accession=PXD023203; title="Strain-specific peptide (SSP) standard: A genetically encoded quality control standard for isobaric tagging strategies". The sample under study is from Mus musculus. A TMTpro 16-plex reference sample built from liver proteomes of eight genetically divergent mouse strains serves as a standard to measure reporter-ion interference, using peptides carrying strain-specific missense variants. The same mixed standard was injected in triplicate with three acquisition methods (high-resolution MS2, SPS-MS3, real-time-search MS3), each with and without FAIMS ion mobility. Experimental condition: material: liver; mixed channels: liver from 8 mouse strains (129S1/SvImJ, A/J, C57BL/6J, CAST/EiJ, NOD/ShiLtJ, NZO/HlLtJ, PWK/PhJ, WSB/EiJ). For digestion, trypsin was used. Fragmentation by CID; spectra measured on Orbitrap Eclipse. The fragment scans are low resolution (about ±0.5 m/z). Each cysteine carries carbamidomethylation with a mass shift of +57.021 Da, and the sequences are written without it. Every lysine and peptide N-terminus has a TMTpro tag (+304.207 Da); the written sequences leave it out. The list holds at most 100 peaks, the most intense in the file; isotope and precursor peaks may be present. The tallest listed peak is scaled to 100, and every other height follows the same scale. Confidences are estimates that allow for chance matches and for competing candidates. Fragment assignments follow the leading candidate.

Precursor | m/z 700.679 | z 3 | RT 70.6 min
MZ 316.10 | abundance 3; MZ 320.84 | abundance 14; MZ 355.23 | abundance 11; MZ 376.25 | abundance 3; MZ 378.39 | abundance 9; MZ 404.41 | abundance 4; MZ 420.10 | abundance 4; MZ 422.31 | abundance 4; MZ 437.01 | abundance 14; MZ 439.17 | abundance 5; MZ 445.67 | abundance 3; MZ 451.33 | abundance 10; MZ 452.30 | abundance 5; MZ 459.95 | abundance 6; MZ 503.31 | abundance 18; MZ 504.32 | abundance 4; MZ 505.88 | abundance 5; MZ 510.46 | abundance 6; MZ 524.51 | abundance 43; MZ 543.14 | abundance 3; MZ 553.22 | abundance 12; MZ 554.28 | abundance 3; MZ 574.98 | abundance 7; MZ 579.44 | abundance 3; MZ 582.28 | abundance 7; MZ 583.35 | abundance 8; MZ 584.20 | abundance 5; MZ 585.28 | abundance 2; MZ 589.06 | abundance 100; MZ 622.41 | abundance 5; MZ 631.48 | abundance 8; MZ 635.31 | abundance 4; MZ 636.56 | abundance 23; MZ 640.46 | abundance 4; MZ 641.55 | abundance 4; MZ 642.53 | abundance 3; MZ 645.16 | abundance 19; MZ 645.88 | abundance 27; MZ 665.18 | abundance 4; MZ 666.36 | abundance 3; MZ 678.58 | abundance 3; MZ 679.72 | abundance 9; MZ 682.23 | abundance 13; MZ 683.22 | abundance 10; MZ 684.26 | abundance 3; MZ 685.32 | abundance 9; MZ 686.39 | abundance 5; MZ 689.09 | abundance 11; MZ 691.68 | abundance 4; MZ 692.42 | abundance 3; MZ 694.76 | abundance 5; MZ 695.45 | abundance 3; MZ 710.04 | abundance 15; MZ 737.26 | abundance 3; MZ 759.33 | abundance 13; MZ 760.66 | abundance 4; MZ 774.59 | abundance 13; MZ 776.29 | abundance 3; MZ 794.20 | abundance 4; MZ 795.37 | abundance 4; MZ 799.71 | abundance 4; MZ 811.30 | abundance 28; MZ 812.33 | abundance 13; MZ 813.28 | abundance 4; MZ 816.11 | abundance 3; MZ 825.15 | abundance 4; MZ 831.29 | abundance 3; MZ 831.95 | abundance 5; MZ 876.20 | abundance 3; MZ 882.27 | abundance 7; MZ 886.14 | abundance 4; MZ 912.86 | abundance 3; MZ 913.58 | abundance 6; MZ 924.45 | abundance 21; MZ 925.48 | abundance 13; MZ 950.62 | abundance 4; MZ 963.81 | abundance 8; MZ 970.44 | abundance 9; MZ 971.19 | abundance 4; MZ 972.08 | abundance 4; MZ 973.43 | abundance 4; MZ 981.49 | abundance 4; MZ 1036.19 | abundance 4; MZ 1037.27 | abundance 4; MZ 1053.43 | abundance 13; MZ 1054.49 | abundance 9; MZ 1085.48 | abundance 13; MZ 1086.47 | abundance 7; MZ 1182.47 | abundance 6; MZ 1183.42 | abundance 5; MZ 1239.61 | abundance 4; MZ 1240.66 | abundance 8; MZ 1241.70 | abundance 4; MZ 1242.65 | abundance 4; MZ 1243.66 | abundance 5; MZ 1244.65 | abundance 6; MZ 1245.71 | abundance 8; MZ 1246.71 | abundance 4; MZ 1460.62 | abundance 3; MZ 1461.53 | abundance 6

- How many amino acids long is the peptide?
  Number of residues: 14.

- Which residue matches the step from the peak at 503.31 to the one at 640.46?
  Delta = 137.15; match: histidine (H) (residue mass 137.06).

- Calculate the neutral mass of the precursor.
  Computed: 2099.015 Da. Method: (m/z − 1.00728) × 3.

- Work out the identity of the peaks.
  439.17 (y3), 553.22 (y4), 682.23 (y5), 811.30 (y6), 924.45 (y7), 1053.43 (y8), 1182.47 (y9), 1460.62 (y11), 503.31 (b2), 640.46 (b3), 320.84 (b3^2+), 378.39 (b4^2+), 524.51 (b6^2+), 589.06 (b7^2+), 645.16 (b8^2+), 710.04 (b9^2+), 774.59 (b10^2+), 912.86 (b12^2+), 622.41 (b3-H2O), 636.56 (b8-H2O^2+), 376.25 (a1), 504.32 (b2 isotope), 554.28 (y4 isotope), 812.33 (y6 isotope), 925.48 (y7 isotope), 1054.49 (y8 isotope), 1183.42 (y9 isotope)

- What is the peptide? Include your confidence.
  VVHS[+27.9949]YEELEENYTR - fairly high